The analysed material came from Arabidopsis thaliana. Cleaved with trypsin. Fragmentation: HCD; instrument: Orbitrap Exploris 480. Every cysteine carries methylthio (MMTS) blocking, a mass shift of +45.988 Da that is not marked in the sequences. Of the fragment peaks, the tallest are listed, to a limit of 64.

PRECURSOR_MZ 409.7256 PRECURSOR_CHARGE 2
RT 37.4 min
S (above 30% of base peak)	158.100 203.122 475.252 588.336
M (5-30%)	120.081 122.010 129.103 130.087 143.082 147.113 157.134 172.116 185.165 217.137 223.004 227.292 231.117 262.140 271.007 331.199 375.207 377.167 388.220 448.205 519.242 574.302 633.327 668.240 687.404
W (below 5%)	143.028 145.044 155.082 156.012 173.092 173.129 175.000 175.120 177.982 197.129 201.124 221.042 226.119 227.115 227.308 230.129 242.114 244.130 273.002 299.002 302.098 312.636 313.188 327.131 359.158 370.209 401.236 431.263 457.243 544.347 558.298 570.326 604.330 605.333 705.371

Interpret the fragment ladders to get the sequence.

The neutral mass of the precursor (m/z 409.7256, 2+) is 817.437 Da.

From a start of water plus a proton (19.018), the y ions read from the C-terminal end:
y1 147.113: +128.095 = K
y3 331.199: +184.086 = a mass that would fit P + S
y4 388.220: +57.021 = G
y5 475.252: +87.032 = S
y6 588.336: +113.084 = L/I
y7 687.404: +99.068 = V
From the last y ion up to MH+: 131.04 = M

These singly charged ions give only part of the sequence: MVLSG<gap 184.086>K. Read L as L or I.

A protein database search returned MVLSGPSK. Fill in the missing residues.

184.086 Da is PS, whose residues add up to 184.085.
Calculated mass 817.437 Da; observed 817.437 Da.

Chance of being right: 99%
Assignments: {"147.113": "y1 +K", "331.199": "y3 +PS", "388.220": "y4 +G", "475.252": "y5 +S", "588.336": "y6 +L", "687.404": "y7 +V", "231.117": "b2 +MV", "129.103": "y1-H2O", "130.087": "y1-NH3", "313.188": "y3-H2O", "370.209": "y4-H2O", "457.243": "y5-H2O", "570.326": "y6-H2O", "203.122": "a2", "155.082": "int GP", "173.129": "int LS-CO", "201.124": "int LS", "242.114": "int SGP"}